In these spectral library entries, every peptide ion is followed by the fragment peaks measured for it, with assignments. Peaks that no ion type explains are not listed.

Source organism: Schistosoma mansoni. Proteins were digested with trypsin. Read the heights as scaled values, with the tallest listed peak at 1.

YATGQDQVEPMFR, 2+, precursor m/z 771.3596
550.281, 1.00 y4
136.076, 0.46 imm Y
1206.559, 0.42 y10
679.324, 0.33 y5
1021.476, 0.32 y8
778.392, 0.28 y6
175.119, 0.24 y1
120.081, 0.19 imm F
1307.602, 0.15 y11
906.450, 0.15 y7
207.113, 0.12 a2
235.108, 0.11 b2
244.094, 0.07 internal QD
Est. probability: 99%

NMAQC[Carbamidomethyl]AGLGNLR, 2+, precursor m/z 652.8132
1059.538, 1.00 y10
860.441, 0.95 y8
629.373, 0.72 y6
988.497, 0.63 y9
700.412, 0.52 y7
246.091, 0.50 b2
218.096, 0.38 a2
175.119, 0.31 y1
459.268, 0.29 y4
317.128, 0.25 b3
300.102, 0.11 b3-17
104.053, 0.11 imm M
101.071, 0.10 imm Q
572.356, 0.10 y5
971.466, 0.09 y9-17
229.065, 0.09 b2-17
158.092, 0.05 y1-17
Est. probability: 99%

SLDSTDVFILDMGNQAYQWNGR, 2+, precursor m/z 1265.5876
1324.593, 1.00 y11
1439.613, 0.71 y12
1193.539, 0.42 y10
823.384, 0.37 y6
1552.682, 0.33 y13
660.320, 0.30 y5
894.420, 0.25 y7
532.264, 0.24 y4
232.141, 0.17 y2
1812.835, 0.14 y15
1022.482, 0.13 y8
1665.774, 0.13 y14
601.246, 0.13 b6-18
316.151, 0.12 b3
619.258, 0.09 b6
700.313, 0.09 b7-18
346.183, 0.08 y3
304.114, 0.08 internal DST
201.123, 0.07 b2
419.142, 0.05 internal DSTD
175.119, 0.05 y1
385.172, 0.05 b4-18
203.066, 0.05 internal DS
362.171, 0.04 internal DVF
403.184, 0.04 b4
Est. probability: 99%

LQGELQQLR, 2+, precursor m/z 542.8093
86.097, 1.00 imm L/I
843.466, 0.48 y7
175.119, 0.18 y1
953.522, 0.14 y8-18
657.403, 0.12 y5
242.149, 0.11 b2
84.045, 0.08 imm E-18
225.123, 0.08 b2-17
954.503, 0.08 y8-17
101.071, 0.07 imm Q
416.260, 0.07 y3
102.055, 0.05 imm E
288.202, 0.05 y2
158.092, 0.04 y1-17
786.446, 0.04 y6
527.293, 0.03 y4-17
971.526, 0.03 y8
112.087, 0.02 imm R-17
187.071, 0.02 internal GE
428.213, 0.02 b4
300.153, 0.02 internal GEL
299.170, 0.02 b3
271.176, 0.02 a3
826.446, 0.02 y7-17
169.060, 0.02 internal GE-18
Est. probability: 99%